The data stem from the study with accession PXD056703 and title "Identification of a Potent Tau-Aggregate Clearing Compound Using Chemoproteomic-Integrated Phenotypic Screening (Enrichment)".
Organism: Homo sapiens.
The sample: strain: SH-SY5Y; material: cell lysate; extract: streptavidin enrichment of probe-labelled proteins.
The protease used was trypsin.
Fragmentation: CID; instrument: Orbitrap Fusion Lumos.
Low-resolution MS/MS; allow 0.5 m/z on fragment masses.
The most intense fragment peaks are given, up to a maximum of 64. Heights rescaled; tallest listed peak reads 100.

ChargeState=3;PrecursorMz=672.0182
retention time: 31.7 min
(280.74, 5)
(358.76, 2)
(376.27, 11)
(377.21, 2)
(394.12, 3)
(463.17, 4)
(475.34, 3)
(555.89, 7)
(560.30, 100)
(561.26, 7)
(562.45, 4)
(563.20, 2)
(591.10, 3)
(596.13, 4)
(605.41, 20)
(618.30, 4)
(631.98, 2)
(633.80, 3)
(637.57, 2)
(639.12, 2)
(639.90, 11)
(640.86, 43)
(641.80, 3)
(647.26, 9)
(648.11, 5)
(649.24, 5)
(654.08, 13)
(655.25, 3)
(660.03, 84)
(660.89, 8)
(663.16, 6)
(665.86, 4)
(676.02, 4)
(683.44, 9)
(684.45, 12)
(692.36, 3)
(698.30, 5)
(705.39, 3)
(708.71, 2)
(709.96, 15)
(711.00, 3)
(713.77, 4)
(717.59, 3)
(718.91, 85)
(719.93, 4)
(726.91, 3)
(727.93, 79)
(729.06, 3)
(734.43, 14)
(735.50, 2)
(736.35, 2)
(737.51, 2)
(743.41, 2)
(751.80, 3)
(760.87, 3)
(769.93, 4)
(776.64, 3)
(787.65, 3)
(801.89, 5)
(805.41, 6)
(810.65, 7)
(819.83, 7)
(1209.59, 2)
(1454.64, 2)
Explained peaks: 376.27 y1 +K[TMT6plex], 463.17 y2 +S, 560.30 y3 +P, 280.74 y3^2+, 647.26 y4 +S, 734.43 y5 +S, 805.41 y6 +A, 743.41 y13^2+, 555.89 b12^2+, 1209.59 b13 +V, 605.41 b13^2+, 640.86 b14^2+ +A, 684.45 b15^2+ +S, 1454.64 b16 +S, 727.93 b16^2+, 819.83 b18^2+ +PS, 718.91 b16-H2O^2+, 377.21 y1 isotope, 561.26 y3 isotope, 648.11 y4 isotope, 735.50 y5 isotope
Shortlist:
- GEAAAERPGEAAVASSPSK[TMT6plex] (0.99)
Chemical formula: C81[13C]4H141N24[15N]O31; Calculated monoisotopic mass: 2013.0330 Da; Precursor error: -0.1 ppm; Matched intensity: 62%; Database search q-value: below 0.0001; Protein: Myristoylated alanine-rich C-kinase substrate (MARCKS, P29966); Protein's organism: Homo sapiens; Stretches of unproven order: G1-E6, R7-A12